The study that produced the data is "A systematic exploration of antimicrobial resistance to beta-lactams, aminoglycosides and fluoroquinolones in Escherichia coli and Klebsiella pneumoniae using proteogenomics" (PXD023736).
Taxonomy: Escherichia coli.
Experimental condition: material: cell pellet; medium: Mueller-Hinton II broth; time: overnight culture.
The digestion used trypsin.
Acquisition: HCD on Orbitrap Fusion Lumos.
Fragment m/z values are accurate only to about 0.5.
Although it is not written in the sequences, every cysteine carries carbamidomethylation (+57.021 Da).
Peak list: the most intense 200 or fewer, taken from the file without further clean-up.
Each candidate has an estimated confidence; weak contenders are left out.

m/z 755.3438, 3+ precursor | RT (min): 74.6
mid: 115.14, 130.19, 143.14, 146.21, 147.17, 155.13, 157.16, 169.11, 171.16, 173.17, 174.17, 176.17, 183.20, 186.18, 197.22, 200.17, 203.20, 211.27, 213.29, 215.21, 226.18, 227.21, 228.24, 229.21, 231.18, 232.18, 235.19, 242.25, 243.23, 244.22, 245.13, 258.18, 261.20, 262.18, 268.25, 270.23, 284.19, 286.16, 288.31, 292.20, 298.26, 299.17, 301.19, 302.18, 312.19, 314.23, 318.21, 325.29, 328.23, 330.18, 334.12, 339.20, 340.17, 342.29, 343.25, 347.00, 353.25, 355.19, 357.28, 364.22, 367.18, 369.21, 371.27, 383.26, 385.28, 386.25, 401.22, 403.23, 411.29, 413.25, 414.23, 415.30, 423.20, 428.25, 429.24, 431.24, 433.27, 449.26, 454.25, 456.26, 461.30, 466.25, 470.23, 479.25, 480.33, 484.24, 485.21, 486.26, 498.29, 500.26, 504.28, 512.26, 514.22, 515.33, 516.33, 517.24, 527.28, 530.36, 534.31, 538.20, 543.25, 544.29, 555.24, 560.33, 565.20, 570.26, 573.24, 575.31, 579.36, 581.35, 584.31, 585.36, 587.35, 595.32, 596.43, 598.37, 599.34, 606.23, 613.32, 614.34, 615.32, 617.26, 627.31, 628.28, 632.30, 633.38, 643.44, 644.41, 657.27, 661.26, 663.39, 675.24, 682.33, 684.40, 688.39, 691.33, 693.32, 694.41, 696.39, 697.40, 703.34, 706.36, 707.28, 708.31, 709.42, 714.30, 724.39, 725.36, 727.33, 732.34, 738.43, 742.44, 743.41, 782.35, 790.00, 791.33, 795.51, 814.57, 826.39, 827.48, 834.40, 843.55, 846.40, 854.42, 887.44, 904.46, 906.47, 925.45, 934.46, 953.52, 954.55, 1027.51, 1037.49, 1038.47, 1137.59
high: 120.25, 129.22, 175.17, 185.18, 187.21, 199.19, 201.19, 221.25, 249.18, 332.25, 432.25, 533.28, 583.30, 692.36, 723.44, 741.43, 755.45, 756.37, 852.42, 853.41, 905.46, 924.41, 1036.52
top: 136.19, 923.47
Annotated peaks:
mz,ion
175.17,y1 +R
262.18,y2 +S
432.25,y4 +GL
533.28,y5 +T
723.44,y6 +W[Trp->Kynurenin]
852.42,y7 +E
923.47,y8 +A
1036.52,y9 +I
1137.59,y10 +T
249.18,b2 +FT
727.33,b6
826.39,b7 +V
479.25,b4-18
221.25,a2
433.27,y4 iso1
534.31,y5 iso1
724.39,y6 iso1
853.41,y7 iso1
924.41,y8 iso1
1037.49,y9 iso1
Putative peptide: FTTFDDVDDATIAEW[Trp->Kynurenin]TGLSR, probability 90%
Molecular formula: C99H146N24O37; Theoretical neutral mass: 2263.0281 Da; Intensity explained: 18%; Protein match: Mannosyl-3-phosphoglycerate phosphatase (yedP, Q8XB99); Protein positions: 115-134; Species: Escherichia coli; Neutral mass: 2263.010 Da